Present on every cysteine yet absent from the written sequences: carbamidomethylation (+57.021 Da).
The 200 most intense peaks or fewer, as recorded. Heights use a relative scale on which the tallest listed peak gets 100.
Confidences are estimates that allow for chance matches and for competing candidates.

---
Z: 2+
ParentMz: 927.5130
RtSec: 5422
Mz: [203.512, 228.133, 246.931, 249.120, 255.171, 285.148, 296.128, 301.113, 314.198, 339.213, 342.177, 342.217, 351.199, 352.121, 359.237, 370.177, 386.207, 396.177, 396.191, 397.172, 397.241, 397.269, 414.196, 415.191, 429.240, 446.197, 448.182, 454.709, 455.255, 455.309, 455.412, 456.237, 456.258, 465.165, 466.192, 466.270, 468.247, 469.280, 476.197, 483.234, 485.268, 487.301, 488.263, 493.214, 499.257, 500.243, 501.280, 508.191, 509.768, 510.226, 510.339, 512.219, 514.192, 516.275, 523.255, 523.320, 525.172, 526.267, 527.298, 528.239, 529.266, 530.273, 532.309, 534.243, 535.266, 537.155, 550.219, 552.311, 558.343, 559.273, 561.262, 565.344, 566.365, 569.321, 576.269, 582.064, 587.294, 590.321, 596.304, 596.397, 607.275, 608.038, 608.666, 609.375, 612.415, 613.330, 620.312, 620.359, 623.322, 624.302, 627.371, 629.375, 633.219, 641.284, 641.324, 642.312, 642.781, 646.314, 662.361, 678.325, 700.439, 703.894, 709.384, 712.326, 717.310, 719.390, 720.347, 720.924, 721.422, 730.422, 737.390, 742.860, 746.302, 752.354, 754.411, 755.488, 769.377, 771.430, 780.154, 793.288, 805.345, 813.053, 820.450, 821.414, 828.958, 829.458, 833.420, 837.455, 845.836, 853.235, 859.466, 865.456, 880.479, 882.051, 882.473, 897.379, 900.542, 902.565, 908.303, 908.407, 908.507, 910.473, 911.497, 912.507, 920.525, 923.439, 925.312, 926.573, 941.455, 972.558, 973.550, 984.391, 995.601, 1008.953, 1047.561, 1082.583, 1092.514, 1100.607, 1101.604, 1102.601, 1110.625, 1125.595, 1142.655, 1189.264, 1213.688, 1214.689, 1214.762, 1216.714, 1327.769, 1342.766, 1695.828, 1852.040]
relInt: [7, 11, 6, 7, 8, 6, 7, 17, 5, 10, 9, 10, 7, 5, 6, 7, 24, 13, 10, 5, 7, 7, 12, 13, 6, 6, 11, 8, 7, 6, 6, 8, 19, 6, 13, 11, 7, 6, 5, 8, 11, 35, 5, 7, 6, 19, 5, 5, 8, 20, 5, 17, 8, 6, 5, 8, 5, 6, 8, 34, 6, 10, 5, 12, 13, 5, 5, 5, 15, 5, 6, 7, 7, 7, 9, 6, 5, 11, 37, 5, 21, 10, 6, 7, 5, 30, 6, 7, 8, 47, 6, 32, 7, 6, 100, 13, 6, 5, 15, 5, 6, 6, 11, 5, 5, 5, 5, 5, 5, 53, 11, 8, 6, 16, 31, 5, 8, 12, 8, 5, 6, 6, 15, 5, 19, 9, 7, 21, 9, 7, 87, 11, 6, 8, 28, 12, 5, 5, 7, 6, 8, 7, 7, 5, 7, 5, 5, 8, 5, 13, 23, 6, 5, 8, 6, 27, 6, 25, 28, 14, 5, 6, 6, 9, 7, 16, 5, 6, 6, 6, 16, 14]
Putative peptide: GENINIIQLETAAGAAIR (0.99)
PTMs: none
Molecular formula: C79H136N24O27
Monoisotopic mass: 1853.0007 Da
Mass error: +5.8 ppm
Explained intensity: 40%
Bond coverage: 12 of 17
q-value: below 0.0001
From protein: Probable UTP--glucose-1-phosphate uridylyltransferase (fyu1, P78811)
Residues whose order the peaks leave open: G1-N3, G14-A15, A16-R18
Fragment matches: y3 at 359.237, y5 at 487.301, y6 at 558.343, y7 at 629.375, y8 at 730.422, y9 at 859.466, y10 at 972.558, y11 at 1100.607, y12 at 1213.688, y14^2+ at 720.924, b3 at 301.113, b4 at 414.196, b5 at 528.239, b6 at 641.324, b7 at 754.411, b8 at 882.473, y3-NH3 at 342.217, y11-H2O at 1082.583, b4-H2O at 396.191, b4-NH3 at 397.172, b5-H2O at 510.226, b6-H2O at 623.322, b6-NH3 at 624.302, b7-NH3 at 737.390, b8-NH3 at 865.456, a4 at 386.207, a6 at 613.330, internal-NI at 228.133, internal-NIN at 342.177, internal-NIIQ at 469.280, y14^2+ isotope at 721.422, y11 isotope at 1101.604, y11 2nd isotope at 1102.601

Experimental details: The sample originates from Schizosaccharomyces pombe 927. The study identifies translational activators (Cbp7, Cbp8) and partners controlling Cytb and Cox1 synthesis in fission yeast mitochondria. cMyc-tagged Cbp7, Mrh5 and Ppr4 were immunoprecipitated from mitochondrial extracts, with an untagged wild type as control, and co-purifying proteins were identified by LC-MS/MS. Sample details: material: mitochondria; extract: anti-cMyc immunoprecipitate. The protease here was trypsin. For these measurements the instrument was timsTOF Pro.